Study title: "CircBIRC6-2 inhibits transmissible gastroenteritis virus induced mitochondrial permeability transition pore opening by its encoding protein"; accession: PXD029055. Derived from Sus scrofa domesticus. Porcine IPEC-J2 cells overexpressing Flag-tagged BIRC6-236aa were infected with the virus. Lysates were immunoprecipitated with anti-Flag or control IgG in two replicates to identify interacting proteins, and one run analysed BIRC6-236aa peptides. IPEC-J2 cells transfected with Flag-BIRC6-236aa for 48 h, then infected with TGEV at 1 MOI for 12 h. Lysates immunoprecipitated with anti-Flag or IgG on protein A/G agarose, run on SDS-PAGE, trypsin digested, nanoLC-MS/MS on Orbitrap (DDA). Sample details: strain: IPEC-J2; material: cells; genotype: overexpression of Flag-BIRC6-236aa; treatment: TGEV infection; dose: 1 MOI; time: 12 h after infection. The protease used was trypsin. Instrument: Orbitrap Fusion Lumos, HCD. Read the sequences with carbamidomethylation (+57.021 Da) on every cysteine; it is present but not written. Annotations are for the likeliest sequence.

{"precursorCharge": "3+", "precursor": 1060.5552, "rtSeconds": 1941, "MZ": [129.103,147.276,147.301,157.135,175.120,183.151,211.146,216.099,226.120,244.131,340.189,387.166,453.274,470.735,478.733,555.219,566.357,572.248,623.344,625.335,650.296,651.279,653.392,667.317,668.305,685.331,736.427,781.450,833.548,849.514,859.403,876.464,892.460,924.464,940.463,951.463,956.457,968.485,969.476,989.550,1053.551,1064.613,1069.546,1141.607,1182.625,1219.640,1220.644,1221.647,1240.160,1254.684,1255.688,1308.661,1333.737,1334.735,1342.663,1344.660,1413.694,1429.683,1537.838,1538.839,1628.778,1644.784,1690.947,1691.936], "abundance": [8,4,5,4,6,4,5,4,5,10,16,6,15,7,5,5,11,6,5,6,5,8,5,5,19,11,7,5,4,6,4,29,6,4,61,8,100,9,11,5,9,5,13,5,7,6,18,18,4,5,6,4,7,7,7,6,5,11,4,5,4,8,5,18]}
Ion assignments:
175.12,y1 +R
625.34,y5
940.46,y8 +PAM[Oxidation]
470.74,y8^2
1053.55,y9 +I
1413.69,y12 +SCL
1628.78,y14 +SQ
387.17,b4
572.25,b6 +NA
685.33,b7 +L
968.49,b10 +PSV
876.46,y8-CH4SO
989.55,y9-CH4SO
1308.66,y11-H2O
555.22,b6-NH3
667.32,b7-H2O
668.31,b7-NH3
951.46,b10-NH3
Putative peptide: GQNSNALPSVLLELLSQSCLIPAM[Oxidation]SSYLR with an M+2 precursor - 85%
Elemental formula: C137H229N37O45S2
Calculated monoisotopic mass: 3176.6210 Da
Explained intensity: 32%
Cleavages seen: 10 of 28
Precursor neutral mass: 3178.644 Da (M+2 peak)
Residues the ladder does not order: G1-S4, N5-A6, P8-V10, L11-L15, S16-Q17, S18-L20, P22-M24, S25-L28